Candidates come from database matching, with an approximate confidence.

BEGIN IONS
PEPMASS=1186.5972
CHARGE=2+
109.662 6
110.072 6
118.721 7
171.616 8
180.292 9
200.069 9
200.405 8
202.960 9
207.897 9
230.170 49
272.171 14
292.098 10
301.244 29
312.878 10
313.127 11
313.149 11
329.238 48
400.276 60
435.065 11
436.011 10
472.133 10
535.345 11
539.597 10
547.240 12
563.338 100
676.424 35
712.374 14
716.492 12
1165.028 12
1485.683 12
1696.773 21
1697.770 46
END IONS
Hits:
1. (tmt)-VAYIPDEMAAQQNPSQQPR [0.90]
Theoretical neutral mass: 2371.1793 Da; Bond coverage: 6 of 18; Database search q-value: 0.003; From protein: Insulin like growth factor 2 mRNA binding protein 3 (IGF2BP3, A0A8C0QDI8); Position in protein: 151-169; Measured neutral mass: 2371.180 Da; Order not fixed by the main ion series: P5-N13, P14-Q17, P18-R19
Labelled peaks:
whole tag 230.170
y2 272.171
a1 301.244
PSQ internal 313.149
b1 329.238
b2 400.276
a3 535.345
b3 563.338
b4 676.424
y6 712.374
y15 1696.773

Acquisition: Sampled organism(s): Canis lupus familiaris. Sample conditions: strain: MDCK-II. Protein digestion was performed with trypsin. The mass spectrometer used for acquisition was Orbitrap Fusion Lumos.